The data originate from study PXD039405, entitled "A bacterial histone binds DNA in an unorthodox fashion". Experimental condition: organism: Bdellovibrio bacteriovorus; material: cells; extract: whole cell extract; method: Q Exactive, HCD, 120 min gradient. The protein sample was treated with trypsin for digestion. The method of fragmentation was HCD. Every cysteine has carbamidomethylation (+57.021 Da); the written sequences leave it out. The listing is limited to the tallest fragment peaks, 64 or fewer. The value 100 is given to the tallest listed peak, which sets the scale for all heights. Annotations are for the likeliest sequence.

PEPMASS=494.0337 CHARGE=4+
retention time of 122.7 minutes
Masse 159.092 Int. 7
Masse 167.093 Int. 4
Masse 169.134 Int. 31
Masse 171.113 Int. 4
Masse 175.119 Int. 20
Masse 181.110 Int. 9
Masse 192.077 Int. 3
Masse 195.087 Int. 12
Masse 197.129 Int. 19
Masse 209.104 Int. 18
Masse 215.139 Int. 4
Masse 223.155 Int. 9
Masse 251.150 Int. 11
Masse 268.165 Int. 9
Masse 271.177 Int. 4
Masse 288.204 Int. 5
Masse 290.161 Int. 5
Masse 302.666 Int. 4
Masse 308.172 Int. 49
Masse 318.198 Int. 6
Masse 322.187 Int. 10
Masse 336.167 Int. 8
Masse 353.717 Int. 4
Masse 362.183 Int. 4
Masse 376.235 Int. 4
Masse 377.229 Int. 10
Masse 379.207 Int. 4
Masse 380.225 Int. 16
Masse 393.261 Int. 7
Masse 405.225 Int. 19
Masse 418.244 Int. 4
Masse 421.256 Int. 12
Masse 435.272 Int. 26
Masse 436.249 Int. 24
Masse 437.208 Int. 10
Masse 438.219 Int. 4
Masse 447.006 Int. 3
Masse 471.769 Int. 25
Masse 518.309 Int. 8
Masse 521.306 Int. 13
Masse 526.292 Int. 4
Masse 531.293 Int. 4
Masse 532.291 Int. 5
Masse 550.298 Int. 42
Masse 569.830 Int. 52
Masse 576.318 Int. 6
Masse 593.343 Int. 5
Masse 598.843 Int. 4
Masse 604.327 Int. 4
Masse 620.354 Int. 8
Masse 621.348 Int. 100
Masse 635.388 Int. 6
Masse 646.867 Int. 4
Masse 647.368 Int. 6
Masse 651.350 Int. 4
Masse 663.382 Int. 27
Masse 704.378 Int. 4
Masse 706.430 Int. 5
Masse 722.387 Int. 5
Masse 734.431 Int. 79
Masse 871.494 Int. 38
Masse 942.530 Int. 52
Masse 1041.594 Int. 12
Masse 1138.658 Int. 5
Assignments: 175.119 is y1; 288.204 is y2; 435.272 is y3; 621.348 is y4; 871.494 is y6; 436.249 is y6^2; 942.530 is y7; 471.769 is y7^2; 1041.594 is y8; 521.306 is y8^2; 1138.658 is y9; 569.830 is y9^2; 380.225 is y9^3; 171.113 is b2; 308.172 is b3; 421.256 is b4; 550.298 is b5; 663.382 is b6; 271.177 is y2-NH3; 604.327 is y4-NH3; 302.666 is y4-NH3^2; 646.867 is y11-H2O^2; 290.161 is b3-H2O; 532.291 is b5-H2O; 393.261 is a4; 635.388 is a6; 167.093 is int GH-CO; 169.134 is int PV-CO; 181.110 is int AH-CO; 195.087 is int GH; 197.129 is int PV; 209.104 is int AH; 223.155 is int HI-CO; 251.150 is int HI; 268.165 is int PVA; 322.187 is int AHI; 405.225 is int PVAH; 518.309 is int PVAHI; 159.092 is imm W; 647.368 is y11-H2O^2 M+1
ID: LGHIELATPVAHIWFLR (prob. 0.99)
Molecular formula: C95H145N25O21
Precursor error: +0.5 ppm
Cleavages seen: 13 of 16
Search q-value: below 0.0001
From protein: DNA-directed RNA polymerase subunit beta' (rpoC, Q6MJ10)
Location: 102-118
Organism: Bdellovibrio bacteriovorus
Order not shown by the fragments: L1-G2, A7-T8, H12-I13